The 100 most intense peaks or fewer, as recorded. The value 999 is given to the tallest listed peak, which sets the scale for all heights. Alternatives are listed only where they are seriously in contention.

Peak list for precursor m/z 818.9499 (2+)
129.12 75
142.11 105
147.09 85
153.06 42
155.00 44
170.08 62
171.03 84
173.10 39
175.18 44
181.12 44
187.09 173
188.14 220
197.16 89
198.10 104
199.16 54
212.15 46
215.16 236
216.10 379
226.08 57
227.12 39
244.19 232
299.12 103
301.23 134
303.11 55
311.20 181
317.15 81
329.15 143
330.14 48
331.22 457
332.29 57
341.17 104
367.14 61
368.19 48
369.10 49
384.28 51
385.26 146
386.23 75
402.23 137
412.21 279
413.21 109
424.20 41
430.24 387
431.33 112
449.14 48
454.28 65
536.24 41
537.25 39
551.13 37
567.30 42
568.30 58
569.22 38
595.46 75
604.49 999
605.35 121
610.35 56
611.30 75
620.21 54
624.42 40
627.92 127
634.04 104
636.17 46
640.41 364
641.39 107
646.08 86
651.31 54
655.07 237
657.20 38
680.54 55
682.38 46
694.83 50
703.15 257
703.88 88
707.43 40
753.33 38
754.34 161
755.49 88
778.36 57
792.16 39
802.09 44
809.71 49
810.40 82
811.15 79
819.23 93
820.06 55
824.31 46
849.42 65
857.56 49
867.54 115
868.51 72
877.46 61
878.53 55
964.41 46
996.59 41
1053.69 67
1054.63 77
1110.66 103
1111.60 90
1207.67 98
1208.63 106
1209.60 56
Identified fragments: 604.49: y12²⁺; 331.22: y3; 430.24: y4 or b4; 640.41: y6; 412.21: b4-H2O; 655.07: y13²⁺; 215.16: b2; 244.19: y2; 311.20: b3-H2O; 187.09: a2; 754.34: y7; 329.15: b3; 402.23: a4; 301.23: a3; 867.54: y8; 198.10: b2-NH3; 1110.66: y11; 1207.67: y12 or b12; 1111.60: y11 iso1; 197.16: b2-H2O; 755.49: y7 iso1; 147.09: y1; 129.12: y1-H2O; 868.51: y8 iso1; 1053.69: y10; 567.30: b6-NH3; 996.59: y9; 624.42: b7-NH3; 753.33: b8-NH3
Sequence: LTNTPGGELNPIVSPK, 99%
Molecular formula: C72H121N19O24; Calculated mass: 1635.8832 Da; Matched intensity: 50%; Bonds covered: 12 of 15; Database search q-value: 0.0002; Observed mass: 1635.885 Da; Residues the ladder does not order: L1-T2, P11-V13

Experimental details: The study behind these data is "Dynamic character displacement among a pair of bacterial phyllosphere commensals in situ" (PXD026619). The study covers Rhizobium sp. Leaf68 and Sphingomonas sp. Leaf257. Peptides were generated by digestion with trypsin. Fragment spectra were generated by HCD and measured on Orbitrap Fusion. Expect fragment mass errors of up to 0.5 m/z.